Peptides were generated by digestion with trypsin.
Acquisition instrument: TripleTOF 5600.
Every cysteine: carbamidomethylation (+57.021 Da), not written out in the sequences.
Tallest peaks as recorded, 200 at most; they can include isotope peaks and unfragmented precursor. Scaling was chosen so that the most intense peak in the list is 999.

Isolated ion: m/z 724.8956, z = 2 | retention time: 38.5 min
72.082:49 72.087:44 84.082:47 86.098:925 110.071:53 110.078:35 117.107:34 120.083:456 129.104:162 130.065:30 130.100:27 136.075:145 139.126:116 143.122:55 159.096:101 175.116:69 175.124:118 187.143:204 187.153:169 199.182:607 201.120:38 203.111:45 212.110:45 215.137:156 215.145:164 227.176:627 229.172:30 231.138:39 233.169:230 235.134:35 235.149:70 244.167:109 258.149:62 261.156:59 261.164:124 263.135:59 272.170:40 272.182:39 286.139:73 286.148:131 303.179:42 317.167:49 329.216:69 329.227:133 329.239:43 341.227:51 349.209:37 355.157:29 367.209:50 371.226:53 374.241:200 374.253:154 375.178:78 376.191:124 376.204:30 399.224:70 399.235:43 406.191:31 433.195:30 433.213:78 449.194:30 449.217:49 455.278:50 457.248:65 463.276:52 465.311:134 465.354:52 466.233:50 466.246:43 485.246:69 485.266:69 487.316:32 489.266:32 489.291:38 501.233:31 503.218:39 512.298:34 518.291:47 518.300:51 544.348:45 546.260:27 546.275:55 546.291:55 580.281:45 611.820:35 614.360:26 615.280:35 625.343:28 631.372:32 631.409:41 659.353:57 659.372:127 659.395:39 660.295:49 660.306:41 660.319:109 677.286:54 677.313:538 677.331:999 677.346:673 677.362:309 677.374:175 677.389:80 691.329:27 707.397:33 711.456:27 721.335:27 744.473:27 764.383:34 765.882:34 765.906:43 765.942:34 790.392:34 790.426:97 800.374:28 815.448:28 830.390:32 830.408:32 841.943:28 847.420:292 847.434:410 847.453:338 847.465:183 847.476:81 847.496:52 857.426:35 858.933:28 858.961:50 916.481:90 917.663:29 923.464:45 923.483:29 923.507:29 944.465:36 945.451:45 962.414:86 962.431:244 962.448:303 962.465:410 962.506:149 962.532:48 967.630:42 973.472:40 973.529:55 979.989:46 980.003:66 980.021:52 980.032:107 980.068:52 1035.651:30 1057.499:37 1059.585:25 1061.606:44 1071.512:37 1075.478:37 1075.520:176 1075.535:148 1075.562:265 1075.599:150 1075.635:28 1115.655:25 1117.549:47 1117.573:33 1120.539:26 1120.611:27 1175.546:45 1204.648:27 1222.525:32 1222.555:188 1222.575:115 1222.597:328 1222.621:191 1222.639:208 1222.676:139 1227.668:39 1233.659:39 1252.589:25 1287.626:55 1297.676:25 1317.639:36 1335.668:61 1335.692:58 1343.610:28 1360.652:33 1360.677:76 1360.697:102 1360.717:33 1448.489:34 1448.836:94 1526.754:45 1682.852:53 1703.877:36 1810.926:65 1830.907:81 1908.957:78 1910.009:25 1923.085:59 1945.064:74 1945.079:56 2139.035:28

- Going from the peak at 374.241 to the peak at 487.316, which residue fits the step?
  Gap 113.075: leucine or isoleucine (L/I), residue mass 113.084.

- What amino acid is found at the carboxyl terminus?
  Arginine, written R.

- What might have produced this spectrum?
  ILFLDGLPNYQR
Confidence: confident

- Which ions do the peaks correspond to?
  86.098 [Imm-L/I], 120.083 [Imm-F], 136.075 [Imm-Y], 175.116 [y1], 199.182 [a2], 227.176 [b2], 286.139 [int LDG], 286.148 [y2-NH3], 303.179 [y2], 374.241 [b3], 399.224 [int LDGL], 449.217 [y3-NH3], 466.233 [y3], 487.316 [b4], 489.266 [int LFLD], 503.218 [int PNYQ], 580.281 [y4], 611.820 [y10^2+], 659.353 [y11-H2O^2+], 659.372 [b6], 660.319 [y5-NH3], 677.331 [y5], 790.426 [y6], 830.408 [y7-NH3], 847.434 [y7], 944.465 [y8-H2O], 945.451 [y8-NH3], 962.465 [y8], 1075.562 [y9], 1222.621 [y10], 1335.692 [y11]

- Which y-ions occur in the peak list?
  y1, y2, y3, y4, y5, y6, y7, y8, y9, y10 and y11.

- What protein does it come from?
  Bacterioferritin (bfr, A0A2U8NU22), residues 62 to 73.

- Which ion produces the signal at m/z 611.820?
  The identity of the m/z 611.820 peak is y10^2+: the last 10 residues (FLDGLPNYQR), charge 2+.